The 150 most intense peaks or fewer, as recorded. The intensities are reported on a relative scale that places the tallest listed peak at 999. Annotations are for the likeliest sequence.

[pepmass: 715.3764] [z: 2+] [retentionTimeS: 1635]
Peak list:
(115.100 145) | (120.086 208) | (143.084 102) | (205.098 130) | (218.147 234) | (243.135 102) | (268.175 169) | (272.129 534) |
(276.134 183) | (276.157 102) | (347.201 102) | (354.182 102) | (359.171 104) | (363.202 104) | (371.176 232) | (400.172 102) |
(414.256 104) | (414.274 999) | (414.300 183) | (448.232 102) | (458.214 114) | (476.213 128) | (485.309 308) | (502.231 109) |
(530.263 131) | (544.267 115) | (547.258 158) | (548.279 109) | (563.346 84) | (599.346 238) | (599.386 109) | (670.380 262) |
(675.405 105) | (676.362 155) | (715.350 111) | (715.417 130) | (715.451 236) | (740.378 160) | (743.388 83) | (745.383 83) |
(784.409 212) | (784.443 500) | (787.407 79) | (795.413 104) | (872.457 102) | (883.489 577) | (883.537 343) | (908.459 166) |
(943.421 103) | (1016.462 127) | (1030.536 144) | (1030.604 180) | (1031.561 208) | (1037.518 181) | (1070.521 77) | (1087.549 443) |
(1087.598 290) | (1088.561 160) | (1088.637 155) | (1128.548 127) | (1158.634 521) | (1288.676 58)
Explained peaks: 218.147 -> y2; 414.274 -> y4; 485.309 -> y5; 599.346 -> y6; 670.380 -> y7; 784.443 -> y8; 883.489 -> y9; 1030.536 -> y10; 1087.598 -> y11; 1158.634 -> y12; 143.084 -> b2; 272.129 -> b3; 400.172 -> b5; 547.258 -> b6; 1016.462 -> b11; 1070.521 -> y11-NH3; 205.098 -> internal-GF; 276.134 -> internal-AGF; 354.182 -> internal-ANAP
Candidates:
* AAEAGFVNANAPVAK (prob. 0.99)
Mods: none
Molecular formula: C63H100N18O20
Calculated mass: 1428.7361 Da
Mass error: +1.5 ppm
Intensity explained: 47%
Cleavages seen: 11 of 14

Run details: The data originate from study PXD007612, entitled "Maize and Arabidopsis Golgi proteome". Organisms in this study: Arabidopsis thaliana and Zea mays. The peptides come from proteins digested with trypsin. These spectra were measured on TripleTOF 5600.